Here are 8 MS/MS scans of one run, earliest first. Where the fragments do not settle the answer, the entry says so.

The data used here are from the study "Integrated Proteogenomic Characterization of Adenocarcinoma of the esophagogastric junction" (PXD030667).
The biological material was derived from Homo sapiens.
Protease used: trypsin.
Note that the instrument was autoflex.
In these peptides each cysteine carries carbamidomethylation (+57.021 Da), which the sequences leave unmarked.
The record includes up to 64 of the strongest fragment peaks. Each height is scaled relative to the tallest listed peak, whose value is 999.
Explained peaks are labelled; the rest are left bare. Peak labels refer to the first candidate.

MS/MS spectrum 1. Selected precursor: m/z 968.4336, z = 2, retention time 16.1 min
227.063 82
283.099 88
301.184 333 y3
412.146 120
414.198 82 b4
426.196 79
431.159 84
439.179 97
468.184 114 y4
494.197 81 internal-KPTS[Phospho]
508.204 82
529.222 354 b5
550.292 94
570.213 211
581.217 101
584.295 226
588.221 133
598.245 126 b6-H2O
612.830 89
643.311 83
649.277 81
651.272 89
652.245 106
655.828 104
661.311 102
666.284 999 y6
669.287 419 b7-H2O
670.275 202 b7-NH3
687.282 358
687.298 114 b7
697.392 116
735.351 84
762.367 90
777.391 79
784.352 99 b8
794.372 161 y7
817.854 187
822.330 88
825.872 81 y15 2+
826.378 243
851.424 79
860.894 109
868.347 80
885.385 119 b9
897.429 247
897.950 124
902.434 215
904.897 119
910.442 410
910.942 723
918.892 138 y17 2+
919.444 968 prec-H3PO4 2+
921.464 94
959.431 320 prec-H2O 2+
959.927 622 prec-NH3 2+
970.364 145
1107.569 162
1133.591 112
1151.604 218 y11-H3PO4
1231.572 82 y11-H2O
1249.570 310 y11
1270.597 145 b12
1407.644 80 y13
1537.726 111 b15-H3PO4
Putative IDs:
1. VGEQDSAPTQEKPTS[Phospho]PGK, 98%
Calculated mass: 1934.8623 Da; Mass error: -5.0 ppm; Explained intensity: 51%

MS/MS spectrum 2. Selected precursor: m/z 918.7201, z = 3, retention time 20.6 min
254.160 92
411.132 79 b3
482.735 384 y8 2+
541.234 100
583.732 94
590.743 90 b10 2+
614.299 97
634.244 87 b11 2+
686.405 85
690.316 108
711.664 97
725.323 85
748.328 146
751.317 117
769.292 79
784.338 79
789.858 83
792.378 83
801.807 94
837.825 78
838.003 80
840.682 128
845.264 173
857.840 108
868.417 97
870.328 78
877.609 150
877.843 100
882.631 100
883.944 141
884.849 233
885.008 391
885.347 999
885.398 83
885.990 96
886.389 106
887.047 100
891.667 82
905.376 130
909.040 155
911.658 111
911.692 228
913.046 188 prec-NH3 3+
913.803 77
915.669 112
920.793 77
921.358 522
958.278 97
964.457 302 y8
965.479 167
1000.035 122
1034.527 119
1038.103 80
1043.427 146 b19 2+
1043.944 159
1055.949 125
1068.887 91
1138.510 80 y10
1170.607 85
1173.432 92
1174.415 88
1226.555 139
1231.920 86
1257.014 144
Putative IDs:
1. SRS[Phospho]PSQNSQQSFDSSSPPTPQCHK, 20%
2. S[Phospho]RSPSQNSQQSFDSSSPPTPQCHK, 20%
The peaks do not settle the modification site.

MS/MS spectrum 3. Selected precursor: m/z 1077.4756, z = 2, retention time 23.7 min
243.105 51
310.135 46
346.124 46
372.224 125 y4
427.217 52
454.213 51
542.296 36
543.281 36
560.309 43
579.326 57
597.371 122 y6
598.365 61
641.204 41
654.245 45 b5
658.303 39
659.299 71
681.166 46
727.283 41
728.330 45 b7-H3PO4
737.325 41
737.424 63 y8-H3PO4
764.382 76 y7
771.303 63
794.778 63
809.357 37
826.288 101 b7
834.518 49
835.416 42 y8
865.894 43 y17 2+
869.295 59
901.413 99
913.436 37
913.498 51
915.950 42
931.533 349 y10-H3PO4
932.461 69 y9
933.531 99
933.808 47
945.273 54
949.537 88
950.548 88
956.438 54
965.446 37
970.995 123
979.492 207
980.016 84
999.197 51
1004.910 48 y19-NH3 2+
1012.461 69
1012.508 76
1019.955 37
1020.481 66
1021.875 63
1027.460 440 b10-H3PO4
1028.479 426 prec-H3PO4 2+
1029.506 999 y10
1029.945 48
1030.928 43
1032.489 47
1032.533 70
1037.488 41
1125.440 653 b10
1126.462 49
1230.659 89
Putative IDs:
1. KQS[Phospho]TEGDALDPPAS[Phospho]PKPAGK, 80%
2. KQST[Phospho]EGDALDPPAS[Phospho]PKPAGK, 10%
The peaks do not settle the modification site.

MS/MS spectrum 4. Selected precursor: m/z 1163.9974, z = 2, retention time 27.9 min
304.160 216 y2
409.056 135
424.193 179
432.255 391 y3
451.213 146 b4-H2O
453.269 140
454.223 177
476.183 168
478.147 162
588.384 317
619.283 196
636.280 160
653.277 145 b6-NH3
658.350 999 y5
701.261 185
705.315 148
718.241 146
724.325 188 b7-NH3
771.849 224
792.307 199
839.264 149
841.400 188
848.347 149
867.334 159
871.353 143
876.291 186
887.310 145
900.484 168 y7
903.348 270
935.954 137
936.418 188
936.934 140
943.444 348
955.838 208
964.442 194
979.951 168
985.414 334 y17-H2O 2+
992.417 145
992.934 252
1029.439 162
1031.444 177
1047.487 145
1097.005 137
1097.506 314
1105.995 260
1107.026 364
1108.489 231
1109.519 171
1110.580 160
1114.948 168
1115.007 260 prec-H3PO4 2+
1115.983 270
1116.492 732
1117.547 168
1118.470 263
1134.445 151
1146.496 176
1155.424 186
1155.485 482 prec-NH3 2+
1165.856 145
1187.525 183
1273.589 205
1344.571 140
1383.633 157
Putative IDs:
1. EPLENSASESS[Phospho]DTELPEKER, 25%
2. EPLENSASESSDT[Phospho]ELPEKER, 15%
3. EPLENSASES[Phospho]SDTELPEKER, 10%
4. EPLENSAS[Phospho]ESSDTELPEKER, 10%
The peaks do not settle the modification site.

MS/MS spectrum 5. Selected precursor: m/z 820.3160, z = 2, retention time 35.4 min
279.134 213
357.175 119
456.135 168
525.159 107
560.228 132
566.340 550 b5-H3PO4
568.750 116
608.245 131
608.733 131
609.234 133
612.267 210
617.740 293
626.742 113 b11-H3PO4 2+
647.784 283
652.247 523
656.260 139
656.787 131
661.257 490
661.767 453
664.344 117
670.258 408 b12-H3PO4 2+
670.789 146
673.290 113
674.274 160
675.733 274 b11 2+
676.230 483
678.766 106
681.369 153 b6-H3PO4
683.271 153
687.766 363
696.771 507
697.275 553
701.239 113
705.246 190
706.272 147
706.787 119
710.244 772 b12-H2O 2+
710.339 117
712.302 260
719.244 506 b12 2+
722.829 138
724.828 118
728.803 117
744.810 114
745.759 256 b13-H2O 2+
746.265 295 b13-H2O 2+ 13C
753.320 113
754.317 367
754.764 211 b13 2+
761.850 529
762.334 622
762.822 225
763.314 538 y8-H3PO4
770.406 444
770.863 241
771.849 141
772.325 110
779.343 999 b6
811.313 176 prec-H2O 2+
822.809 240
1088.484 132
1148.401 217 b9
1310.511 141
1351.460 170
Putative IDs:
1. LRNS[Phospho]LDS[Phospho]SDSDSAL, 45%
2. LRNS[Phospho]LDSS[Phospho]DSDSAL, 40%
The peaks do not settle the modification site.

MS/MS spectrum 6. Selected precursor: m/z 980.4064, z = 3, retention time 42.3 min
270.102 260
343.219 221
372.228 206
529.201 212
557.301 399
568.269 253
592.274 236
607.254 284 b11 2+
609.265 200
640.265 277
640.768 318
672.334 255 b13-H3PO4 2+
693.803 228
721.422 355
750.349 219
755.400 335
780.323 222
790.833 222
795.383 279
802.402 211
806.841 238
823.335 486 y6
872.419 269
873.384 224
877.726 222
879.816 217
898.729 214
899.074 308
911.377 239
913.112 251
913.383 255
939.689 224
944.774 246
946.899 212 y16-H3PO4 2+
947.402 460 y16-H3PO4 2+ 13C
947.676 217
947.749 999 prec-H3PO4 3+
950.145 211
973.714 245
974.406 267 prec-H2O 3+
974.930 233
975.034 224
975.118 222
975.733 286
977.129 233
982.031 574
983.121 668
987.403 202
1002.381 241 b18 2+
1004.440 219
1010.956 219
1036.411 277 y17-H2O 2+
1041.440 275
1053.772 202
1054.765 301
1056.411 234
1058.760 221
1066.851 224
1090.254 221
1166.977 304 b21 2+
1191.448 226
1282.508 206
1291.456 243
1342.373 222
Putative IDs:
1. YGISGEKDVS[Phospho]PDLSCADEISECYHK, 60%
2. YGISGEKDVSPDLS[Phospho]CADEISECYHK, 15%
The peaks do not settle the modification site.

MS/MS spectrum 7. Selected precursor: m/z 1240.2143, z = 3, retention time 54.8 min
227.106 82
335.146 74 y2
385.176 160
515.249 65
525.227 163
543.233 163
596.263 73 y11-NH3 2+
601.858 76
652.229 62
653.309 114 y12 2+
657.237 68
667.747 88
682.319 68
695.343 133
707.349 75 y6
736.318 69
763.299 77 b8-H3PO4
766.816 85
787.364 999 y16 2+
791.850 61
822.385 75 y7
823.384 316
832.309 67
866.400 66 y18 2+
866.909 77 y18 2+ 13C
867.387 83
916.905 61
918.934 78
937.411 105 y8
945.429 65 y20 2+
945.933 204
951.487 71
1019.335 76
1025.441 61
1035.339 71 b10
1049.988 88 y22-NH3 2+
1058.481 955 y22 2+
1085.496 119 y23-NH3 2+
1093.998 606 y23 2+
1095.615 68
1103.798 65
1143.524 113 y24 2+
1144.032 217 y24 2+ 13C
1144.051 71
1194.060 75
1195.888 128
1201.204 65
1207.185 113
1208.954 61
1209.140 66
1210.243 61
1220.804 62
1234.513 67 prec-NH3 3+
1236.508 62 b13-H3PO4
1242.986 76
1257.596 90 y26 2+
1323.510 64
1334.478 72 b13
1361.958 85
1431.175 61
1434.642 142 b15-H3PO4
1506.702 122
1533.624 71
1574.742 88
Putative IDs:
1. LAS[Phospho]PSGS[Phospho]TSSGLEVVAPEGTSAPGGGPGTLDDSATICR, 25%
2. LAS[Phospho]PS[Phospho]GSTSSGLEVVAPEGTSAPGGGPGTLDDSATICR, 20%
3. LAS[Phospho]PSGST[Phospho]SSGLEVVAPEGTSAPGGGPGTLDDSATICR, 10%
4. LASPS[Phospho]GS[Phospho]TSSGLEVVAPEGTSAPGGGPGTLDDSATICR, 10%
The peaks do not settle the modification site.

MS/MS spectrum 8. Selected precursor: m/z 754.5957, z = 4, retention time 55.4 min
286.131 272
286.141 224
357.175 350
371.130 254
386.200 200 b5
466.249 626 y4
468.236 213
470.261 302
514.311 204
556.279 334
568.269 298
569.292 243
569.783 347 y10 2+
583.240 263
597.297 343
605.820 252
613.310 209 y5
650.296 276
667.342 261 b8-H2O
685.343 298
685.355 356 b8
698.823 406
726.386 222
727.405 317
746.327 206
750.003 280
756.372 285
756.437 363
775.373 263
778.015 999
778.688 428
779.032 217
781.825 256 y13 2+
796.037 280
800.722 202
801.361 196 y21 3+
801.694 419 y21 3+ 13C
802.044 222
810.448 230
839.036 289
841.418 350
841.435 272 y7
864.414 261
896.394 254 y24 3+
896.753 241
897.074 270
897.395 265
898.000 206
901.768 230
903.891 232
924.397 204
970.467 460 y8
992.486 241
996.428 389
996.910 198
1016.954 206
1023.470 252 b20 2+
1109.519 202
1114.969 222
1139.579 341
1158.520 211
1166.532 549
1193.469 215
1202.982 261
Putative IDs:
1. GSALGDLAPSRPPSFS[Phospho]PCPAEDLFPGHR, 75%